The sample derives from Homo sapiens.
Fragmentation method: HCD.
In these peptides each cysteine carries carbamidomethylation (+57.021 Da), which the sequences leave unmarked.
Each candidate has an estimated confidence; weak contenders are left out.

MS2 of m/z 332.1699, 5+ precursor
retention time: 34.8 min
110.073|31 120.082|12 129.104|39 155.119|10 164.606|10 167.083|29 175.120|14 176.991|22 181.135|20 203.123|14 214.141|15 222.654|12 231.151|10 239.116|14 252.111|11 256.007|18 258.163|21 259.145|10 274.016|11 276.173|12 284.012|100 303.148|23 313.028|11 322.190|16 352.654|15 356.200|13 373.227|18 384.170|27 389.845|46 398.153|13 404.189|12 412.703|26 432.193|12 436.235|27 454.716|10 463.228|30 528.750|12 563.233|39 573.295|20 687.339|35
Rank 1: KFPVEMTHNHNFR
Confidence: 99%
Mods: none
Theoretical neutral mass: 1655.7991 Da
Error: +8.5 ppm
Cleavages seen: 10 of 12
Source protein: Heparin cofactor 2 (SERPIND1, P05546)
Organism: Homo sapiens
Neutral mass: 1655.813 Da
Residues the ladder does not order: K1-F2, V4-E5
Assignments:
m/z 175.120: y1
m/z 322.190: y2
m/z 436.235: y3
m/z 573.295: y4
m/z 687.339: y5
m/z 412.703: y6++
m/z 463.228: y7++
m/z 528.750: y8++
m/z 276.173: b2
m/z 373.227: b3
m/z 404.189: y6-NH3++
m/z 454.716: y7-NH3++
m/z 258.163: b2-H2O
m/z 259.145: b2-NH3
m/z 356.200: b3-NH3
m/z 110.073: immonium H
m/z 120.082: immonium F